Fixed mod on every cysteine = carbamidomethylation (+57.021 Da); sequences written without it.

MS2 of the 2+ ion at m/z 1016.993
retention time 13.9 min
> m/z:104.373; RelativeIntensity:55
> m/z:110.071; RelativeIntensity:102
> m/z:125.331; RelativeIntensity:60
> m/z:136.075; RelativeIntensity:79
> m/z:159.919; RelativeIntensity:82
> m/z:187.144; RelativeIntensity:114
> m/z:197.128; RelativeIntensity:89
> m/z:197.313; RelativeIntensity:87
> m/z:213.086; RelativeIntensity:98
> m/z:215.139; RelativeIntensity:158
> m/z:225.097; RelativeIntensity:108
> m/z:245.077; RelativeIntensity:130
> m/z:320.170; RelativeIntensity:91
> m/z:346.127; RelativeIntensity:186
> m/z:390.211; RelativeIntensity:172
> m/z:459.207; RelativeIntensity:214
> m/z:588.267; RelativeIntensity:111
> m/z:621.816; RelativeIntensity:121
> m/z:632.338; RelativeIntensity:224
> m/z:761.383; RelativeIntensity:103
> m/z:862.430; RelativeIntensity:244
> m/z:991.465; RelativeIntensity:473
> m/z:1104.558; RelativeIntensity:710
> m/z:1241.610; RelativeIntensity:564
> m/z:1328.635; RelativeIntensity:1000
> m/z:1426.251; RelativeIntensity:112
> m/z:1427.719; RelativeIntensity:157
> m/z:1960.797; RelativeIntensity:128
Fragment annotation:
m/z 390.211: y3 +QSR
m/z 632.338: y5 +LE
m/z 761.383: y6 +E
m/z 862.430: y7 +T
m/z 991.465: y8 +E
m/z 1104.558: y9 +L
m/z 1241.610: y10 +H
m/z 1328.635: y11 +S
m/z 1427.719: y12 +V
m/z 215.139: b2 +LT
m/z 459.207: b4 +ED
m/z 197.128: b2-H2O
m/z 588.267: b5-H2O
m/z 187.144: a2
m/z 225.097: int SH
m/z 245.077: int ED
m/z 346.127: int TED
m/z 110.071: imm. H
Candidate peptides:
  LTEDFVSHLETELEQSR | secure, 99%
Chemical formula: C87H137N23O33
Calculated mass: 2031.9749 Da
Share of listed intensity explained: 84%
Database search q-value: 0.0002
Order not shown by the fragments: L1-T2, E3-D4, L13-E14, Q15-R17

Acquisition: Digestion of the proteins employed trypsin. The mass spectrometer was Orbitrap Fusion Lumos.